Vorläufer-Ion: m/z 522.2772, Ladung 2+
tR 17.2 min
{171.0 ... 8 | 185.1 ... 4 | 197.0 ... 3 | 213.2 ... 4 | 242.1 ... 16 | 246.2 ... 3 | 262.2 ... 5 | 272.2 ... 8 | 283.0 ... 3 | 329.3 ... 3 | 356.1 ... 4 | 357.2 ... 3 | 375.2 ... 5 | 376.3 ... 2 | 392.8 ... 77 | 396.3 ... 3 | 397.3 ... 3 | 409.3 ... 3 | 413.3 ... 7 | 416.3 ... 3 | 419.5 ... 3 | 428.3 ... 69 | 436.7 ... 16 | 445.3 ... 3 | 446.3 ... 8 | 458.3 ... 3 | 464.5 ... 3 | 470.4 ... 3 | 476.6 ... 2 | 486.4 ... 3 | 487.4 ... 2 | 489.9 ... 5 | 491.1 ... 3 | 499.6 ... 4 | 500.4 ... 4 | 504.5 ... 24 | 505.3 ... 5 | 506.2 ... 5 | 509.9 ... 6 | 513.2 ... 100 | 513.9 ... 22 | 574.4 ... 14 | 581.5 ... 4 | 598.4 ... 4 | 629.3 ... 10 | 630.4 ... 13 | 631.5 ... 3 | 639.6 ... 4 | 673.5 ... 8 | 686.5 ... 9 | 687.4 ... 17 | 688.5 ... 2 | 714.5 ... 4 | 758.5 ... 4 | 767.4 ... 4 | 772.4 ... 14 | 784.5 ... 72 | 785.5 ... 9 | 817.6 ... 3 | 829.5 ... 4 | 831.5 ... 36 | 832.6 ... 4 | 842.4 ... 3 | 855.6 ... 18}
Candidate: STAPLQAEAR
Probability correct: 99%
Other possibilities: none found
Monoisotopic mass: 1042.5407 Da
Mass error: -0.8 ppm
Explained intensity: 59%
Neutral mass: 1042.540 Da
Annotated peaks:
246.2,y2
375.2,y3
446.3,y4
574.4,y5
687.4,y6
784.5,y7
392.8,y7++
855.6,y8
470.4,b5
598.4,b6
171.0,b2-H2O
242.1,b3-H2O
329.3,a4
428.3,y8++ or y4-H2O
513.2,precursor-H2O++
688.5,y6 isotope
785.5,y7 isotope

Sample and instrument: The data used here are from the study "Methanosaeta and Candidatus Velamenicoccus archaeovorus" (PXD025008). Sample details: run type: fraction series; organism: Methanosaeta and Candidatus Velamenicoccus archaeovorus (enrichment culture); material: cells; medium: methanogenic medium with limonene as carbon source; extract: 10 000 S pellet (10kS cells); fraction: gel slice 02. The peptides result from digestion with trypsin. For these measurements the instrument was LTQ Orbitrap Velos and fragmentation was done by CID. Fragments were measured at unit resolution, so match them within 0.5 m/z.